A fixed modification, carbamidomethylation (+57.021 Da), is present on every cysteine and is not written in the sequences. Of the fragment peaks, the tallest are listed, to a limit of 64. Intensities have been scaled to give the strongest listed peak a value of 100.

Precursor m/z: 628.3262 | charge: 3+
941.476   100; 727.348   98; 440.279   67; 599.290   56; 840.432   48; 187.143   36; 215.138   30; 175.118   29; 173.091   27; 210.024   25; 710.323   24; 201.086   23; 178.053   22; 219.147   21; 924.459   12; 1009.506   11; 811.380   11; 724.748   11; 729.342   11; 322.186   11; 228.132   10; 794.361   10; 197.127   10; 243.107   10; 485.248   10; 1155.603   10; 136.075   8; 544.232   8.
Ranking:
  AENQTLATITLQNYFR (prob. 0.99)
Formula: C83H131N23O27 | Theoretical neutral mass: 1881.9585 Da | Matched intensity: 73% | Organism: Amycolatopsis mediterranei | Order not shown by the fragments: A1-E2, N3-T5, L6-A7, T8-I9
Annotated peaks: 136.075 -> Y immonium; 173.091 -> a2; 175.118 -> y1; 187.143 -> internal-TL-CO; 197.127 -> internal-TL-H2O; 201.086 -> b2; 215.138 -> internal-TL; 243.107 -> internal-NQ; 322.186 -> y2; 485.248 -> y3; 544.232 -> b5; 599.290 -> y4; 710.323 -> y5-NH3; 727.348 -> y5; 840.432 -> y6; 924.459 -> y7-NH3; 941.476 -> y7; 1155.603 -> y9

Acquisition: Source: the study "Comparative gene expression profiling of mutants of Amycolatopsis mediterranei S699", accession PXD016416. Species: Amycolatopsis mediterranei S699. Proteolysis: trypsin. Which instrument? Q Exactive.